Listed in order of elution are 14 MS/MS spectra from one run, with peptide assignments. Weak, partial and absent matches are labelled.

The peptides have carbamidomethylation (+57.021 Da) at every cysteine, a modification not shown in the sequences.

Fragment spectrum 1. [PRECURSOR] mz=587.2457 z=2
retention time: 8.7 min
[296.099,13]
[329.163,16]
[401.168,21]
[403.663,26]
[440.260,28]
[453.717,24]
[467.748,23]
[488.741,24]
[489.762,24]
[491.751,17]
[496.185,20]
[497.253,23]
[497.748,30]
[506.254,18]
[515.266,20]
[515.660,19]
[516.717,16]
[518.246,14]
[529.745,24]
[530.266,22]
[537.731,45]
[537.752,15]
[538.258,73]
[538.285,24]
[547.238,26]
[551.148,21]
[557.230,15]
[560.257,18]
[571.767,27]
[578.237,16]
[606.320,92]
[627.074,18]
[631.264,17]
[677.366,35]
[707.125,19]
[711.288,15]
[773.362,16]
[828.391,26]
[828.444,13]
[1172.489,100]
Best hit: T[+79.9663]NSNASTVSGR, probability 50% or TNS[+79.9663]NASTVSGR, probability 40%
Species: Homo sapiens
Fragment annotation (best match): precursor-H3PO4++ = 538.258, b5-NH3 = 551.148, b6-H3PO4 = 557.230, precursor-H2O++ = 578.237, y6 = 606.320, y7 = 677.366

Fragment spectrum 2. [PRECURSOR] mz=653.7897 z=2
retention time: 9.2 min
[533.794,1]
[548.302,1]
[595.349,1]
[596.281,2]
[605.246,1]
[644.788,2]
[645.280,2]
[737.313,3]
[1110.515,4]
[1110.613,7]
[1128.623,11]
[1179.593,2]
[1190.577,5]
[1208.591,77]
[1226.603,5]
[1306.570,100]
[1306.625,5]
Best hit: S[+79.9663]RSRTS[+79.9663]PVTR, probability 20% or SRS[+79.9663]RTS[+79.9663]PVTR, probability 15% or SRSRT[+79.9663]S[+79.9663]PVTR, probability 5% or anything else, probability 60%
Fragment annotation (best match): precursor-H2O++ = 644.788, precursor-NH3++ = 645.280, b6-H3PO4 = 737.313, precursor = 1306.570

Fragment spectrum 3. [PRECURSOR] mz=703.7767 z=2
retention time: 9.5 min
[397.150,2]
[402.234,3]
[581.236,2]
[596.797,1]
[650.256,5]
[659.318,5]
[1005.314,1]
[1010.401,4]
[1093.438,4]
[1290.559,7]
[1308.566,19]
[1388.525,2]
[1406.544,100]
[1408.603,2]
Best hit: SKT[+79.9663]PSS[+79.9663]PCPASK, probability 80% or S[+79.9663]KTPSS[+79.9663]PCPASK, probability 5% or anything else, probability 15%
Species: Homo sapiens
Fragment annotation (best match): b3 = 397.150, y4 = 402.234, b5 = 581.236, b6-H3PO4 = 650.256, y6 = 659.318, b8 = 1005.314, y9 = 1010.401, y10-H3PO4 = 1093.438, precursor = 1406.544

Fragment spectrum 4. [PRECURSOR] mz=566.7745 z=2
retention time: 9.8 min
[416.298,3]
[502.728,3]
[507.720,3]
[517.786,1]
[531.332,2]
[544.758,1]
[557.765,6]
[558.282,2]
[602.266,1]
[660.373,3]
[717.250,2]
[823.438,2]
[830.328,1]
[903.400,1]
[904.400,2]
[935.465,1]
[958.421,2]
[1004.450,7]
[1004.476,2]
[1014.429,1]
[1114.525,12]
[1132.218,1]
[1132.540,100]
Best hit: KTY[+79.9663]EDLKR, probability 95%
Precursor error: +1.7 ppm | Species: Homo sapiens
Fragment annotation: y3 = 416.298, y7++ = 502.728, precursor-H3PO4++ = 517.786, y4 = 531.332, precursor-H2O++ = 557.765, y5 = 660.373, b5 = 717.250, b6 = 830.328, y6 = 903.400, b7 = 958.421, y7 = 1004.450, precursor = 1132.540

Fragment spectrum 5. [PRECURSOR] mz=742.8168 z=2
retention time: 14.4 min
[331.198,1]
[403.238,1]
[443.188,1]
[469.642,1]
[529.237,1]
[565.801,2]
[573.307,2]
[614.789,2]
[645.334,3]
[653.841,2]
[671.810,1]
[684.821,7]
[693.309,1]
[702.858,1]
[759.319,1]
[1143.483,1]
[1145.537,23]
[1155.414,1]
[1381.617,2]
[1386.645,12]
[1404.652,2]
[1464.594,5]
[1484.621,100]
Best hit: GTT[+79.9663]PPRS[+79.9663]PEASPK, probability 85% or anything else, probability 15%
Precursor error: +5.5 ppm | Species: Homo sapiens
Fragment annotation: y3 = 331.198, y11-H3PO4++ = 614.789, b7-H3PO4 = 759.319, b11-H3PO4 = 1143.483, y10 = 1145.537, precursor = 1484.621

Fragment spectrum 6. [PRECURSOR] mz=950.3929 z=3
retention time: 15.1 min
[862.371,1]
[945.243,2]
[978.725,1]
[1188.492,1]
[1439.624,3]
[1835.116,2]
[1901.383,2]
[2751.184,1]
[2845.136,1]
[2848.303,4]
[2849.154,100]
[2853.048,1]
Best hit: RGGGDEESGEHTQVPADS[+79.9663]PDSQEEQK, probability 45% or RGGGDEESGEHTQVPADSPDS[+79.9663]QEEQK, probability 15% or anything else, probability 40%
Fragment annotation (best match): b14 = 1439.624, precursor = 2849.154

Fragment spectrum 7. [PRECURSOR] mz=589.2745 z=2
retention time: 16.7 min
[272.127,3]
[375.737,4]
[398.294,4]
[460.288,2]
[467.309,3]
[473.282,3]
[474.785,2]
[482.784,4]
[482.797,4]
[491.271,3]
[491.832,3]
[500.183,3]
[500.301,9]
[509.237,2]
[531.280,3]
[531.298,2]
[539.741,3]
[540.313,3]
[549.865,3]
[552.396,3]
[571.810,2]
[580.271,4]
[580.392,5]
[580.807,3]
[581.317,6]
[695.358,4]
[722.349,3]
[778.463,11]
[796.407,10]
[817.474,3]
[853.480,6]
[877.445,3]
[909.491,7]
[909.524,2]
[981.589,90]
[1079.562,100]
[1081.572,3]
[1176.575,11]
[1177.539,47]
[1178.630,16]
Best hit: RKLS[+79.9663]LS[+79.9663]EGK, probability 90%
Precursor error: +3.3 ppm | Species: Homo sapiens
Fragment annotation: b3 = 398.294, b4-H3PO4 = 467.309, y4 = 500.183, precursor-H2O++ = 580.271, b5-H3PO4 = 580.392, precursor = 1177.539

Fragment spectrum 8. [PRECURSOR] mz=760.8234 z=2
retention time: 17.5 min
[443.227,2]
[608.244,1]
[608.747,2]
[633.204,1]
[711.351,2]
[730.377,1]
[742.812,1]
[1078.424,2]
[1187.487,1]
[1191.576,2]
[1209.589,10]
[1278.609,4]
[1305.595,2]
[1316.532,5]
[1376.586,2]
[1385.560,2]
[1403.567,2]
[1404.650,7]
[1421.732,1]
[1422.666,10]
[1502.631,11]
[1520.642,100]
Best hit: GSS[+79.9663]PSHSATSVHTSV, probability 95%
Precursor error: +1.2 ppm | Species: Homo sapiens
Fragment annotation: y4 = 443.227, b12++ = 608.244, b6 = 633.204, y7 = 730.377, b11 = 1078.424, y12-H2O = 1191.576, y12 = 1209.589, y13-H3PO4 = 1278.609, b14-H3PO4 = 1305.595, b13 = 1316.532, y13 = 1376.586, b14-H2O = 1385.560, b14 = 1403.567, precursor = 1520.642

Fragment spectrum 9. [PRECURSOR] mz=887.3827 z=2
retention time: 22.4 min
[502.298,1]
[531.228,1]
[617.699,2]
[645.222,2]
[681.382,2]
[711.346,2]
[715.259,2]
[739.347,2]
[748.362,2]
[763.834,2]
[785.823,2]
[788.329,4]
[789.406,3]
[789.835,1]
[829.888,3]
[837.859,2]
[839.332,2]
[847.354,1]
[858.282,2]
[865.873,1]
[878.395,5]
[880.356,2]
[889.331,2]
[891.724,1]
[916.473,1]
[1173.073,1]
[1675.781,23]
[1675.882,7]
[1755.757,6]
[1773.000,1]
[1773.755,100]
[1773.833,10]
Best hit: TPGS[+79.9663]RQAS[+79.9663]PTEVVER, probability 30% or T[+79.9663]PGS[+79.9663]RQASPTEVVER, probability 25% or anything else, probability 45%
Fragment annotation (best match): y4 = 502.298, y13-H3PO4++ = 739.347, y13++ = 788.329, b8-H3PO4 = 847.354, precursor = 1773.755

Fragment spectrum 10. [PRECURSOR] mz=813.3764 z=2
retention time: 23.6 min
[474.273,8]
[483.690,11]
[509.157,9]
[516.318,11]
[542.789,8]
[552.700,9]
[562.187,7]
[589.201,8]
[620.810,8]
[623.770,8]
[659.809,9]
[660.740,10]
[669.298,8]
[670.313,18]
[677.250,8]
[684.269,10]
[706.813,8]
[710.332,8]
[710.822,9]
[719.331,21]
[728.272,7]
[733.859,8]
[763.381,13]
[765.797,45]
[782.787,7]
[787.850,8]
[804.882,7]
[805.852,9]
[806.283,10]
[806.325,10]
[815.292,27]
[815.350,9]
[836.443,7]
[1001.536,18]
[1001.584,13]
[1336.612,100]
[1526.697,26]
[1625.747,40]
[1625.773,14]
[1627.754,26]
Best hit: STTPGT[+79.9663]PSTIETTPR, probability 90%
Precursor error: +2.3 ppm | Species: Homo sapiens
Fragment annotation: y4 = 474.273, y10-H3PO4++ = 542.789, y12-H2O++ = 659.809, y13-H2O++ = 710.332, y13-NH3++ = 710.822, y13++ = 719.331, y9 = 1001.536, y12 = 1336.612, precursor = 1625.747

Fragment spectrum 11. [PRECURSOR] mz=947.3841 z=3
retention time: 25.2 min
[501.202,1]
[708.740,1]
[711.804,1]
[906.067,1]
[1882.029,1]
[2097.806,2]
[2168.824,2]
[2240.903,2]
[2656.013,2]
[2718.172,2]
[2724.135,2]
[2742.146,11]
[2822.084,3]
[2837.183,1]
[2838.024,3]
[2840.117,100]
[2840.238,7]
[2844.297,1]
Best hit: S[+79.9663]PDEATAADQESEDDLSASRTS[+79.9663]LER, probability 10% or S[+79.9663]PDEATAADQESEDDLSAS[+79.9663]RTSLER, probability 10% or S[+79.9663]PDEATAADQESEDDLS[+79.9663]ASRTSLER, probability 5% or S[+79.9663]PDEATAADQES[+79.9663]EDDLSASRTSLER, probability 5% or anything else, probability 70%
Fragment annotation (best match): precursor = 2840.117

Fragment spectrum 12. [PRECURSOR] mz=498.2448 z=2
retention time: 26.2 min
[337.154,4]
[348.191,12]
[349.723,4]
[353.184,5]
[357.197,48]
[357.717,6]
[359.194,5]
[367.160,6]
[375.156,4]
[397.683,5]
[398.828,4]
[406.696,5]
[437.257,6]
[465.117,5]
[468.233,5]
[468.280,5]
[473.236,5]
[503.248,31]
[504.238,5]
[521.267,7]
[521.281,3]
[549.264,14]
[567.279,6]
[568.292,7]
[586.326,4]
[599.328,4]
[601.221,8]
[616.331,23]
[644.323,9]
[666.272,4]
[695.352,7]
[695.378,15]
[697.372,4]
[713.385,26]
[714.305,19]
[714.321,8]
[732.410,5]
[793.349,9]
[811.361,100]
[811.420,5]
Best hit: ALPLS[+79.9663]SAEK, probability 45% or ALPLSS[+79.9663]AEK, probability 45%
Species: Homo sapiens
Fragment annotation (best match): y7-H3PO4++ = 357.197, y5-H3PO4 = 503.248, y5 = 601.221, y6-H3PO4 = 616.331, y7-H3PO4 = 713.385, y6 = 714.305, y7-H2O = 793.349, y7 = 811.361

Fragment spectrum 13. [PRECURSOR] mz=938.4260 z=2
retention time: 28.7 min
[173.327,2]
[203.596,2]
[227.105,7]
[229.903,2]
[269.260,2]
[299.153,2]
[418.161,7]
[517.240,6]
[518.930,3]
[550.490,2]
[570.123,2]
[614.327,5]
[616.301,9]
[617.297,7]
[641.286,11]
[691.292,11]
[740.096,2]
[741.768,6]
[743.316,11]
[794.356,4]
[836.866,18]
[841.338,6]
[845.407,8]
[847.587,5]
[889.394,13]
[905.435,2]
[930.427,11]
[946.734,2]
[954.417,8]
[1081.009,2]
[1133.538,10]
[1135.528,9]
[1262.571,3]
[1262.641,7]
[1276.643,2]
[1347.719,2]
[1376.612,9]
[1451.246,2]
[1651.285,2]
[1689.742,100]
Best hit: VSPESNEDISTTVVY[+79.9663]R, probability 80% or VSPESNEDIS[+79.9663]TTVVYR, probability 5% or anything else, probability 15%
Species: Homo sapiens
Fragment annotation (best match): int. PE = 227.105, b7 = 743.316, y14-NH3++ = 836.866, b9-NH3 = 954.417, y10 = 1262.571, y11 = 1376.612, y14 = 1689.742

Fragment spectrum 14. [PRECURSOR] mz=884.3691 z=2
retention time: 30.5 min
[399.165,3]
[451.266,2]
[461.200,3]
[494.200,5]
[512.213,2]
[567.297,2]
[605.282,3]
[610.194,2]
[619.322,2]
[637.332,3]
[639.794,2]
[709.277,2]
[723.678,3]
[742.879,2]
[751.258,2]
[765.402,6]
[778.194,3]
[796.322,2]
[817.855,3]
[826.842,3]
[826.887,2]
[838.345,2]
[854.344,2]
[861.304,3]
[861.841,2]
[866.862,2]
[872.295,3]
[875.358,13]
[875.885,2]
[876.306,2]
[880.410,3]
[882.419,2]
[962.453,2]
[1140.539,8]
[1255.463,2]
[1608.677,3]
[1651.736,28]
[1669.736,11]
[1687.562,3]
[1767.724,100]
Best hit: GTNTSS[+79.9663]PYDAGADYLR, probability 90%
Precursor error: +5.0 ppm | Species: Homo sapiens
Fragment annotation: y3 = 451.266, b5 = 461.200, y11-H3PO4++ = 605.282, b6-H2O = 610.194, y5-H2O = 619.322, y5 = 637.332, y7 = 765.402, y14-H2O++ = 796.322, precursor-H2O++ = 875.358, y8 = 880.410, y10 = 1140.539, precursor = 1767.724

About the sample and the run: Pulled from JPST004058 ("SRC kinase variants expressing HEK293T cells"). The sample was prepared from Homo sapiens. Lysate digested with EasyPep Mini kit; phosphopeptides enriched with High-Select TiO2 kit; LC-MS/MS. Recorded for this sample: strain: HEK293T; material: cell lysate; extract: TiO2 phosphopeptide enrichment. Enzyme used for proteolysis: trypsin.